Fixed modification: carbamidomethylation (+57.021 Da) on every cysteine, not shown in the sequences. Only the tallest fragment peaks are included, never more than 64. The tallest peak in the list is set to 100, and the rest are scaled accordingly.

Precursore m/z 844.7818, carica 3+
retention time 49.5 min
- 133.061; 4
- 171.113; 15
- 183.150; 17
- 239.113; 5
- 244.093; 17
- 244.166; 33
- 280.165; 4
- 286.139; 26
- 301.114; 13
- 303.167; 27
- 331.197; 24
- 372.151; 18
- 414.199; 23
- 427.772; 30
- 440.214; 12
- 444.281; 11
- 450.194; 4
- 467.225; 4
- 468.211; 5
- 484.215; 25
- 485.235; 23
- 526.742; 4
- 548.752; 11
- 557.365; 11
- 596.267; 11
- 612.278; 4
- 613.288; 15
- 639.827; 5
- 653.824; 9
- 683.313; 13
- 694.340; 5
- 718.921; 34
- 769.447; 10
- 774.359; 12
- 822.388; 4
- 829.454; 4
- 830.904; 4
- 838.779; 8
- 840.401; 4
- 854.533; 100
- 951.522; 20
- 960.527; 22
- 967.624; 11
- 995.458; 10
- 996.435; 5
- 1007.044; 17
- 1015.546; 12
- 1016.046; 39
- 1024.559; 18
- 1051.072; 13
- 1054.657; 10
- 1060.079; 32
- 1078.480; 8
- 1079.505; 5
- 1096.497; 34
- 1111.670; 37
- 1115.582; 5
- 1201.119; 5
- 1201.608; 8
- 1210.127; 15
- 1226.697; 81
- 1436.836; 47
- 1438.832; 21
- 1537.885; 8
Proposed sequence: LGDQAQGSTHTPIN[Deamidated]GSLPSLLLSPK
Est. probability: 0.99
PTMs: deamidation on N14
Molecular formula: C110H182N30O38
Monoisotopic mass: 2531.3231 Da
Mass error: +0.2 ppm
Bonds covered: 17 of 24
Source protein: Rho guanine nucleotide exchange factor 25 (ARHGEF25, Q86VW2)
Observed mass: 2531.324 Da
Order taken from the database: G7-H10, P12-I13, P18-L20, P24-K25
Peak assignments: y8 = 854.53 | y12 = 1226.70 | y14 = 1436.84 | y20-NH3^2+ = 1016.05 | y11 = 1111.67 | y14^2+ = 718.92 | b11 = 1096.50 | y2 = 244.17 | y21^2+ = 1060.08 | y8^2+ = 427.77 | b3 = 286.14 | y3 = 331.20 | b4 = 414.20 | b5 = 485.24 | y19^2+ = 960.53 | y19-H2O^2+ = 951.52 | int(GDQA) = 372.15 | y20^2+ = 1024.56 | int(DQ) = 244.09 | y24^2+ = 1210.13 | b6 = 613.29 | b2 = 171.11 | int(GDQ) = 301.11 | y21-H2O^2+ = 1051.07 | y20-H2O^2+ = 1015.55 | b16-H2O^2+ = 774.36 | y9 = 967.62 | y5 = 557.37 | y4 = 444.28 | b6-NH3 = 596.27 | b11^2+ = 548.75 | y10 = 1054.66 | y15^2+ = 769.45 | b10 = 995.46 | b13^2+ = 653.82 | y24-NH3^2+ = 1201.61 | y15 = 1537.89 | parent-H2O^3+ = 838.78 | b11-H2O = 1078.48 | y22-NH3^2+ = 1115.58 | int(TH) = 239.11 | b5-NH3 = 468.21 | y24-H2O^2+ = 1201.12 | b17-H2O^2+ = 830.90 | b5-H2O = 467.23 | y16-NH3^2+ = 829.45

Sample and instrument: organism=Homo sapiens. Peptides were fragmented with HCD.